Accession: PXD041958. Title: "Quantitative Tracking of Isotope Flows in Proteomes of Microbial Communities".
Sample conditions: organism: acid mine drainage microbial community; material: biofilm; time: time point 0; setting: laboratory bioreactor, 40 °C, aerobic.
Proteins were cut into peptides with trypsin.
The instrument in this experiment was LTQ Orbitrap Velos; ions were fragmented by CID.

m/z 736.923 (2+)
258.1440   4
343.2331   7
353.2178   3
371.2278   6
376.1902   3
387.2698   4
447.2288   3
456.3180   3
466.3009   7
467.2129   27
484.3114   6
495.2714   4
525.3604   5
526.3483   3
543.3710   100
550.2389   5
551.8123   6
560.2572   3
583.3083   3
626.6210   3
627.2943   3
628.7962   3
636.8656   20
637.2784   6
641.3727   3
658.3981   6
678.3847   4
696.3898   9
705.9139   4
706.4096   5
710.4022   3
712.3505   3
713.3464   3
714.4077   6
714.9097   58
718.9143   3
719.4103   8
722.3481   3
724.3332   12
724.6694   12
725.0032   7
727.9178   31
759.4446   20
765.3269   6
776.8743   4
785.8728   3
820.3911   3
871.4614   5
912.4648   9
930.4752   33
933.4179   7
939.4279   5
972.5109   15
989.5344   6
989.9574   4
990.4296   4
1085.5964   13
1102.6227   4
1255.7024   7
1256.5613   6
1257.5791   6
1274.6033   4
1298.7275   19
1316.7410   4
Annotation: 543.3710 -> y4+ | 658.3981 -> y5+ +D | 759.4446 -> y6+ +T | 989.5344 -> y8+ +TE | 495.2714 -> y8++ | 1102.6227 -> y9+ +I | 551.8123 -> y9++ | 636.8656 -> y11++ +GI | 258.1440 -> b3+ +TVG | 371.2278 -> b4+ +I | 484.3114 -> b5+ +I | 714.4077 -> b7+ +TE | 930.4752 -> b9+ +TD | 1298.7275 -> b12+ +LVR | 525.3604 -> y4-H2O+ | 526.3483 -> y4-NH3+ | 641.3727 -> y5-NH3+ | 871.4614 -> y7-NH3+ | 972.5109 -> y8-NH3+ | 1085.5964 -> y9-NH3+ | 1255.7024 -> y11-NH3+ | 353.2178 -> b4-H2O+ | 466.3009 -> b5-H2O+ | 696.3898 -> b7-H2O+ | 912.4648 -> b9-H2O+ | 343.2331 -> a4+ | 456.3180 -> a5+ | 727.9178 -> precursor-H2O++
First choice: TVGIITETDLVRR (moderate); or TVGIITETDIVRR (very weak)
Leucine and isoleucine cannot be told apart here.
Measured neutral mass: 1471.831 Da